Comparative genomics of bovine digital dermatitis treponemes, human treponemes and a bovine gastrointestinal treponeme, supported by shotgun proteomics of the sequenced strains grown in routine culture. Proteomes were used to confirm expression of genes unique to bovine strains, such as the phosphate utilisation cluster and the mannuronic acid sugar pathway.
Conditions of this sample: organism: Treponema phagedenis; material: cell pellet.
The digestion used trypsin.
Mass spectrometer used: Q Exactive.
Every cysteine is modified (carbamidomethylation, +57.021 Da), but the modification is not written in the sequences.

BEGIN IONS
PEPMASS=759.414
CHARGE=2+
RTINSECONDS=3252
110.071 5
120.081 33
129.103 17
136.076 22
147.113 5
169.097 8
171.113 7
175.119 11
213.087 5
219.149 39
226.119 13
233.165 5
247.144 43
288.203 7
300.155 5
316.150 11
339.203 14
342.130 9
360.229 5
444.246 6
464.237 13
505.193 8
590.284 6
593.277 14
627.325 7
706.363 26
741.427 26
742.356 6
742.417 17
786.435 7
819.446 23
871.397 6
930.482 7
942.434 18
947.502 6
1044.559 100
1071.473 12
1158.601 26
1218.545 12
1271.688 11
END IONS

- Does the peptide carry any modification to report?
  No, there is none to report.

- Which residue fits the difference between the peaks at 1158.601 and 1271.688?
  For a gap of 113.087, the match is leucine or isoleucine (L/I), with residue mass 113.084.

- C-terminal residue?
  The residue is lysine (K).

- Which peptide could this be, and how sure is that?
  {"VFINPQIIETSEK": "near certain, 99%"}

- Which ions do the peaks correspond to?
  120.081  imm F
129.103  y1-H2O
147.113  y1
219.149  a2
226.119  internal-PQ
247.144  b2
339.203  internal-PQI
360.229  b3
464.237  y4
593.277  y5
706.363  y6
819.446  y7
930.482  y8-NH3
947.502  y8
1044.559  y9
1158.601  y10
1271.688  y11
Further peaks fit a co-eluting peptide: VAEFEAEDAAYFR (2+), giving b2 171.113, y1 175.119, b3 300.155, y5 627.325, y6 742.356, y7 871.397, y8 942.434, y9 1071.473, y10 1218.545